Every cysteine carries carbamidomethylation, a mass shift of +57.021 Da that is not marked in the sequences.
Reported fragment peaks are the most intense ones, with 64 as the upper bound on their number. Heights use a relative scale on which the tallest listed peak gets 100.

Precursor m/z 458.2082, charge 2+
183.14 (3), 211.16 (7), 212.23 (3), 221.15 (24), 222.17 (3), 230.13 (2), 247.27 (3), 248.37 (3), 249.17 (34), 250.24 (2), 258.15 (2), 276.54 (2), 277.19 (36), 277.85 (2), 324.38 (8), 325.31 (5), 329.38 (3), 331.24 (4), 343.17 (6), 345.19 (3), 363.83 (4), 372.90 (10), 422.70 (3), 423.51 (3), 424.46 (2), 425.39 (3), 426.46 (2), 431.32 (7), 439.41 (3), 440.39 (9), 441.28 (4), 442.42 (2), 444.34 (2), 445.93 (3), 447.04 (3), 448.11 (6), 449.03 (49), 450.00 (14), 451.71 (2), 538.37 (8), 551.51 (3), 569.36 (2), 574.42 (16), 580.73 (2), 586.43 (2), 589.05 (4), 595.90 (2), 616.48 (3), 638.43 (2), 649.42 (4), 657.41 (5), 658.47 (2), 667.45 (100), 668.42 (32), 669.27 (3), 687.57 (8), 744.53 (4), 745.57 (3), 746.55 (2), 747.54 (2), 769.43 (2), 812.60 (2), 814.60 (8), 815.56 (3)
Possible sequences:
1) TFEDFEK, confident, 99%
Explained intensity: 52%; Backbone bonds with an ion: 4 of 6; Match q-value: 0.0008; Observed mass: 914.402 Da; Stretches of unproven order: D4-E6
Peak assignments: 538.37 -> y4 | 667.45 -> y5 | 814.60 -> y6 | 249.17 -> b2 | 769.43 -> b6 | 649.42 -> y5-H2O | 221.15 -> a2 | 449.03 -> parent-H2O^2 | 668.42 -> y5 iso1 | 815.56 -> y6 iso1

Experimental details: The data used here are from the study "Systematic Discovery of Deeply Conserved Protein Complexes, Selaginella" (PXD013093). The sample derives from Selaginella moellendorffii. Sample details: run type: fraction series; material: green tissue; extract: native protein extract, size exclusion chromatography; fraction: SEC fraction 30. Cleaved with trypsin. Measurements were performed with Orbitrap Fusion Lumos as the instrument. MS2 resolution: low (0.5 m/z tolerance).